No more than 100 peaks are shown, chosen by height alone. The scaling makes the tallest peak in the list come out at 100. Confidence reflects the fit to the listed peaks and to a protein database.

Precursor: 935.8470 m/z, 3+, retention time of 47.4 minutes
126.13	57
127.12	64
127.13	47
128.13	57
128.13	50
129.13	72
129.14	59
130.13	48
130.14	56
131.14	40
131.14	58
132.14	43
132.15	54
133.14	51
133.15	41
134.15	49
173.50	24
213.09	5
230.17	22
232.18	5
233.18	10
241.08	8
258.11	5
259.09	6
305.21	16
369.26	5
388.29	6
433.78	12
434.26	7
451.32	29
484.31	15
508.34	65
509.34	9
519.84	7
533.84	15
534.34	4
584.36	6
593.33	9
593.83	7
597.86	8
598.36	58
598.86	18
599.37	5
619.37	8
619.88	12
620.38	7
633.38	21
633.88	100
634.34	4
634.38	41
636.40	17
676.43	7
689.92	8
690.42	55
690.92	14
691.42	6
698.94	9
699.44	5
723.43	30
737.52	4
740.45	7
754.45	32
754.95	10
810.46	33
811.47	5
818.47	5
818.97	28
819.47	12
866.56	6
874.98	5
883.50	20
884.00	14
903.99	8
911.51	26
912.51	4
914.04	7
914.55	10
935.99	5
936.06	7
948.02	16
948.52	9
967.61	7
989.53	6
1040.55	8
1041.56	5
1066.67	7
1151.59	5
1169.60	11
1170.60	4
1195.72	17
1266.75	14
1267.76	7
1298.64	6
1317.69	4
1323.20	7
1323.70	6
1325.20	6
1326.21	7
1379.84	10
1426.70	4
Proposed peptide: (+304.21)-K(+304.21)ETVEAIQEEETSSQGK(+304.21) (confidence 0.99)
Monoisotopic mass: 2804.5225 Da
Precursor error: -1.2 ppm
Matched intensity: 87%
Cleavages seen: 16 of 16
Source protein: Dedicator of cytokinesis 11 (Dock11, A0A0G2JV16)
Residues: 283-299
Protein's organism: Rattus norvegicus
Observed mass: 2804.519 Da
Identified fragments: tag reporter (126.13), tag reporter (127.12), tag reporter (127.13), tag reporter (128.13), tag reporter (128.13), tag reporter (129.13), tag reporter (129.14), tag reporter (130.13), tag reporter (130.14), tag reporter (131.14), tag reporter (131.14), tag reporter (132.14), tag reporter (132.15), tag reporter (133.14), tag reporter (133.15), tag reporter (134.15), internal EE-H2O (241.08), internal QE (258.11), internal EE (259.09), whole tag (305.21), b1^2+ (369.26), b2^2+ (433.78), y1 (451.32), b3^2+ (484.31), y2 (508.34), y2 isotope (509.34), b4^2+ (533.84), b4^2+ isotope (534.34), b5^2+ (598.36), b5^2+ isotope (598.86), b5^2+ 2nd isotope (599.37), y3-NH3 (619.37), b6^2+ (633.88), b6^2+ isotope (634.38), y3 (636.40), b7^2+ (690.42), b7^2+ isotope (690.92), b7^2+ 2nd isotope (691.42), y4 (723.43), b1 (737.52), b8^2+ (754.45), b8^2+ isotope (754.95), y5 (810.46), y5 isotope (811.47), b9^2+ (818.97), b9^2+ isotope (819.47), b2 (866.56), b10-NH3^2+ (874.98), b10^2+ (883.50), b10^2+ isotope (884.00), y6 (911.51), y6 isotope (912.51), b11^2+ (948.02), b11^2+ isotope (948.52), b3 (967.61), b12-H2O^2+ (989.53), y7 (1040.55), y7 isotope (1041.56), b4 (1066.67), y8-H2O (1151.59), y8 (1169.60), y8 isotope (1170.60), b5 (1195.72), b6 (1266.75), b6 isotope (1267.76), y9 (1298.64), b7 (1379.84), y10 (1426.70)

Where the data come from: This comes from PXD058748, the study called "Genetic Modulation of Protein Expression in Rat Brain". Sample: Rattus norvegicus. Recorded for this sample: material: whole brain. The digestion used trypsin. Instrument used: Orbitrap Fusion. Fragmentation used: HCD.